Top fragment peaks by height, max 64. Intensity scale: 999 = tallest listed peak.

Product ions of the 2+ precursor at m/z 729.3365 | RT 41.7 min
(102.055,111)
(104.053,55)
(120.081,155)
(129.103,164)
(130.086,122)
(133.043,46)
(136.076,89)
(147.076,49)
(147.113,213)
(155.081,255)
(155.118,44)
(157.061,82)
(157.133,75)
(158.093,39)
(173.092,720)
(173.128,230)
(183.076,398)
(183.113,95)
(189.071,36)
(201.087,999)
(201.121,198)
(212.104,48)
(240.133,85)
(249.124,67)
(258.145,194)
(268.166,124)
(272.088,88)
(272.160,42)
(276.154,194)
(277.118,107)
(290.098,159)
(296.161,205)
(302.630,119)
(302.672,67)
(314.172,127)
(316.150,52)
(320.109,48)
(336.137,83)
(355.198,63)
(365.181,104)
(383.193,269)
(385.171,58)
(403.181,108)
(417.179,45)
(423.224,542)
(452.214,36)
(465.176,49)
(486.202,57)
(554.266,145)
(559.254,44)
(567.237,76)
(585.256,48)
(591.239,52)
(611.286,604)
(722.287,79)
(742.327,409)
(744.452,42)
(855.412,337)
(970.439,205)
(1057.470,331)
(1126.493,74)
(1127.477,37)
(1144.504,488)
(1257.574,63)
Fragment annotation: 147.113 y1 +K, 276.154 y2 +E, 423.224 y3 +F, 554.266 y4 +M, 611.286 y5 +G, 742.327 y6 +M, 855.412 y7 +L, 970.439 y8 +D, 1057.470 y9 +S, 1144.504 y10 +S, 201.087 b2 +EA, 314.172 b3 +L, 129.103 y1-H2O, 130.086 y1-NH3, 258.145 y2-H2O, 1126.493 y10-H2O, 1127.477 y10-NH3, 183.076 b2-H2O, 296.161 b3-H2O, 383.193 b4-H2O, 585.256 b6-H2O, 102.055 a1, 173.092 a2, 189.071 internal-MG, 249.124 internal-FE-CO, 272.088 internal-SSD-H2O, 272.160 internal-ALS, 277.118 internal-FE, 290.098 internal-SSD, 316.150 internal-SDL, 320.109 internal-MGM, 336.137 internal-GMF, 403.181 internal-LSSD, 417.179 internal-DLMG, 104.053 immonium M, 120.081 immonium F
Top hit: EALSSDLMGMFEK, firm
Molecular formula: C62H100N14O22S2 | Calculated mass: 1456.6578 Da | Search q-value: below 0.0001 | Protein: Rab GDP dissociation inhibitor (EmuJ_000767200, A0A068YD19) | Protein positions: 129-141 | Species: Echinococcus multilocularis | Precursor neutral mass: 1456.658 Da | Order not shown by the fragments: E1-A2

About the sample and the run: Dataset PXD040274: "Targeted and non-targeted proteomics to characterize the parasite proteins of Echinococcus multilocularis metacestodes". Species: Echinococcus multilocularis. Experimental condition: material: metacestode vesicle tissue; method: nanoLC C18, Q Exactive, data-dependent label-free. The enzyme used for digestion was trypsin. Fragmented using HCD.